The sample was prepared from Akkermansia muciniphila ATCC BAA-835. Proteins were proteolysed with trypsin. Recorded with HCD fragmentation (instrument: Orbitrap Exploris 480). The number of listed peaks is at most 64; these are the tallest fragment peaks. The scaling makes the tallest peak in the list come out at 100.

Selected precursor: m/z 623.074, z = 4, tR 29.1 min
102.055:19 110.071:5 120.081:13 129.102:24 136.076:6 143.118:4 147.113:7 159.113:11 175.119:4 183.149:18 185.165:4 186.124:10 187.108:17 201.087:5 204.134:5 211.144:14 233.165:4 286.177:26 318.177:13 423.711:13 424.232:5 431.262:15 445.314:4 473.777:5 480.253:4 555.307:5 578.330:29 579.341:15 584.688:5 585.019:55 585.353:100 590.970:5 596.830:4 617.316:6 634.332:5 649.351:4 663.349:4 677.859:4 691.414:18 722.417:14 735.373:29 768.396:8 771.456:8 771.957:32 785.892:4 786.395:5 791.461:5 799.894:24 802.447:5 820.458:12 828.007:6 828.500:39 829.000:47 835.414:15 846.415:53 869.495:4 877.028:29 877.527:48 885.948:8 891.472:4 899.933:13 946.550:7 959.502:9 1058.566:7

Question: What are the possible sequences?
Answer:
#1 KGQVTPVHVYTSGDEAELFLNGK, probability 99%

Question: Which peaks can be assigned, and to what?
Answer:
102.055: immonium E
110.071: immonium H
120.081: immonium F
129.102: y1-H2O
136.076: immonium Y
147.113: y1
186.124: b2
187.108: y2-NH3
204.134: y2
318.177: y3
431.262: y4
473.777: b9^2+
555.307: b10^2+
578.330: y5
596.830: b11-H2O^2+
649.351: b12^2+
677.859: b13^2+
691.414: y6
735.373: b14^2+
799.894: b15^2+
802.447: y7-H2O
820.458: y7
835.414: b16^2+
899.933: b17^2+
946.550: b9
Probably co-isolated: SVVLPDNMTIR, 2+, precursor 622.84. Ions: y1 175.119, b3 286.177, y5 634.332, y7 846.415, y8 959.502, y9 1058.566